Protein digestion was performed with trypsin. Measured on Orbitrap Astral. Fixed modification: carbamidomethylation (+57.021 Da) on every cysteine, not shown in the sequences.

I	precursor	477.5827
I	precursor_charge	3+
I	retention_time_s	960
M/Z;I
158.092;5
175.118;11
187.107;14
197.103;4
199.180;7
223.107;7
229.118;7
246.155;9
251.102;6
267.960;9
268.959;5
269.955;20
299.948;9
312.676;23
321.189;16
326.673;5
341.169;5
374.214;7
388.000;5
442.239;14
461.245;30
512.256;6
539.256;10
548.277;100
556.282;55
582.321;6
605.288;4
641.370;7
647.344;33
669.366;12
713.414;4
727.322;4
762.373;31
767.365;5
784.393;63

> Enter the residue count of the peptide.
Number of residues: 13.

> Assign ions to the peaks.
y(5)	548.28
b(7)	784.39
b(5)	556.28
y(6)	647.34
y(7)	762.37
y(4)	461.25
b(4)	442.24
int(VS)	187.11
b(6)	669.37
y(1)	175.12
b(5)-NH3	539.26
y(2)	246.16
y(3)	374.21
a(6)	641.37
int(ID)	229.12
y(1)-NH3	158.09
b(6)-NH3++	326.67
b(7)-NH3	767.37
b(2)-NH3	197.10

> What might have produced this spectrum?
GRIDNLDVSSQAR, probability 99%

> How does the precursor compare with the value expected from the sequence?
Calc. m/z 477.5831, error -0.8 ppm.

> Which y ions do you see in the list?
y1, y2, y3, y4, y5, y6 and y7.

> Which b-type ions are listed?
b4, b5, b6 and b7.

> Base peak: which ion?
Identity of m/z 548.277: y(5) - the last 5 residues (SSQAR), charge 1+.